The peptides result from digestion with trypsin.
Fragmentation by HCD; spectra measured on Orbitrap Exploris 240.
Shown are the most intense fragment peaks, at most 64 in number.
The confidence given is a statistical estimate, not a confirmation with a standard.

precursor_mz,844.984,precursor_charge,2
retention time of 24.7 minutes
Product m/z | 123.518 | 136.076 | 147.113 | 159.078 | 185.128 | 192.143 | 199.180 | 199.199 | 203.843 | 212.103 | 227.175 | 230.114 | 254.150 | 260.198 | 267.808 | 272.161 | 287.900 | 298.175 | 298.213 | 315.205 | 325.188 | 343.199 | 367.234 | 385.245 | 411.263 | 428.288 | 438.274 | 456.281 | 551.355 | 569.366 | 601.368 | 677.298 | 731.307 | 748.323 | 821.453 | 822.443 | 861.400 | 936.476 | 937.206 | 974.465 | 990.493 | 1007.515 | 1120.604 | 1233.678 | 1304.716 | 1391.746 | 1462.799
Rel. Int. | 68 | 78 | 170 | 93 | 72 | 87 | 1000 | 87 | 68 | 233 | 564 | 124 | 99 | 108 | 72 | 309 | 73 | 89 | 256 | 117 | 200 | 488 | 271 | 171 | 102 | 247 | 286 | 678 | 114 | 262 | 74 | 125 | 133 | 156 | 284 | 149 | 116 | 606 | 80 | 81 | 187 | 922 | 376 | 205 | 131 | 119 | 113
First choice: AILSALQ[Deamidated]SN[Deamidated]PIYRLK
ID confidence: toss-up
Runners-up: AILSALQSN[Deamidated]PIYR[Deamidated]LK [long shot]; AILSALQ[Deamidated]SNPIYR[Deamidated]LK [long shot]
The peaks do not settle the modification site.
Marked peaks (top candidate): {"136.076": "imm Y", "147.113": "y1", "185.128": "b2", "254.150": "int LSA-H2O", "260.198": "y2", "272.161": "int LSA", "298.213": "b3", "367.234": "b4-H2O", "385.245": "b4", "428.288": "a5", "438.274": "b5-H2O", "456.281": "b5", "551.355": "b6-H2O", "569.366": "b6", "1120.604": "y9", "1233.678": "y10", "1304.716": "y11", "1391.746": "y12"}